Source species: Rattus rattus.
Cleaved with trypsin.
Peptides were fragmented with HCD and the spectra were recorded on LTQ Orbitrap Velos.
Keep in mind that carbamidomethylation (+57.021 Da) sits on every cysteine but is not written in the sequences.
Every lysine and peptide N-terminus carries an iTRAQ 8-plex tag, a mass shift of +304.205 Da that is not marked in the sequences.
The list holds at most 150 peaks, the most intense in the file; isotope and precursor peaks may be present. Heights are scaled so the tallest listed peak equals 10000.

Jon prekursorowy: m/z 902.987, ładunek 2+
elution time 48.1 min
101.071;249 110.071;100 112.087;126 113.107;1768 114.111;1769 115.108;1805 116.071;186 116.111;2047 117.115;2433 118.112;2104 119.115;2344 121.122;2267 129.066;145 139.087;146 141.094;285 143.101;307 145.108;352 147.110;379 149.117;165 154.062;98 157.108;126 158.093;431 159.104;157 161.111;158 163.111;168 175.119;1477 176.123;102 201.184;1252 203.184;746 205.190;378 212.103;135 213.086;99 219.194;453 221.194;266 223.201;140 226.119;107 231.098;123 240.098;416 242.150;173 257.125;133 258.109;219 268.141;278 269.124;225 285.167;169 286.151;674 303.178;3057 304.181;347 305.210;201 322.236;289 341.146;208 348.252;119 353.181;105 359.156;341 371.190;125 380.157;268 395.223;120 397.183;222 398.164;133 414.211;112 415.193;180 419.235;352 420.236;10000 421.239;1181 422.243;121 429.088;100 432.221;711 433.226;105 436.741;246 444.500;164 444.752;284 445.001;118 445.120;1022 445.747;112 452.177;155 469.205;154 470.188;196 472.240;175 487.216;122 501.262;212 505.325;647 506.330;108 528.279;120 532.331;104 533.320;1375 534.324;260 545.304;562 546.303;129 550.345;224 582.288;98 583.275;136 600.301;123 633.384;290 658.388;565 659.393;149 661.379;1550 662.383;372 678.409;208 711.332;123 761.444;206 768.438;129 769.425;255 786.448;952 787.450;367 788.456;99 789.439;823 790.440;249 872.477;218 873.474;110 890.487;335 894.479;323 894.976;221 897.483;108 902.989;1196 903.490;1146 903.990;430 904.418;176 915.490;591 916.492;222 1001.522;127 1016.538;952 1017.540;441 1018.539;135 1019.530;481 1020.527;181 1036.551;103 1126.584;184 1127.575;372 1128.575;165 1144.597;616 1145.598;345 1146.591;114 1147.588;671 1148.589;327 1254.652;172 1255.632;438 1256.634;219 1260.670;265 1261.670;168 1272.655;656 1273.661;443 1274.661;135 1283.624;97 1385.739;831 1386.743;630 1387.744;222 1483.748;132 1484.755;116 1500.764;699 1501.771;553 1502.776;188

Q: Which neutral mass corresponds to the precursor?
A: Neutral mass = 2 × (m/z − 1.00728) = 1803.959 Da.

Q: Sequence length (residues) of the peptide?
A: 12 amino acid residues.

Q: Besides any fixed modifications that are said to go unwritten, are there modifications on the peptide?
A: No, nothing to report.

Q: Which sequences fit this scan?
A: DIQQTEQLIEQR - confident

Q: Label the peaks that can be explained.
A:
420.24: b1
303.18: y2
117.12: tag reporter
119.12: tag reporter
121.12: tag reporter
118.11: tag reporter
116.11: tag reporter
115.11: tag reporter
114.11: tag reporter
113.11: tag reporter
661.38: b3
175.12: y1
533.32: b2
902.99: parent++
421.24: b1 isotope
903.49: parent++ isotope
1016.54: y8
786.45: y6
1385.74: y11
789.44: b4
432.22: y3
286.15: y2-NH3
1147.59: b7
1272.66: y10
505.33: a2
1386.74: y11 isotope
1144.60: y9
915.49: y7
658.39: y5
545.30: y4
1019.53: b6
1273.66: y10 isotope
1017.54: y8 isotope
1255.63: y10-NH3
158.09: y1-NH3
903.99: parent++ 2nd isotope
240.10: int. EQ-H2O
662.38: b3 isotope
1127.58: y9-NH3
787.45: y6 isotope
304.18: y2 isotope
1145.60: y9 isotope
359.16: int. QTE
890.49: b5
1148.59: b7 isotope
894.48: parent-NH3++
633.38: a3
1260.67: b8
534.32: b2 isotope
769.43: y6-NH3
101.07: imm Q
790.44: b4 isotope
916.49: y7 isotope
1387.74: y11 2nd isotope
894.98: parent-NH3++ isotope
258.11: int. EQ
1256.63: y10-NH3 isotope
872.48: b5-H2O
341.15: int. QTE-H2O
761.44: a4
305.21: tag ion
1126.58: y9-H2O
1020.53: b6 isotope
415.19: y3-NH3
472.24: int. TEQL
242.15: int. IQ
1254.65: y10-H2O
285.17: y2-H2O
1261.67: b8 isotope
1128.58: y9-NH3 isotope
659.39: y5 isotope
1274.66: y10 2nd isotope
1018.54: y8 2nd isotope
257.13: int. QQ
768.44: y6-H2O
546.30: y4 isotope
1001.52: b6-H2O
112.09: imm R-NH3
157.11: y1-H2O
371.19: int. EQL
231.10: int. TE
487.22: int. QQTE
422.24: b1 2nd isotope
528.28: y4-NH3
1146.59: y9 2nd isotope
414.21: y3-H2O
873.47: b5-H2O isotope
506.33: a2 isotope
897.48: y7-H2O
433.23: y3 isotope
353.18: int. EQL-H2O
176.12: y1 isotope
788.46: y6 2nd isotope
213.09: int. TE-H2O

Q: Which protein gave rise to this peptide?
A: Spectrin repeat containing nuclear envelope protein 1 (Syne1, A0ABK0LEP2, Rattus norvegicus), residues 4098 to 4109.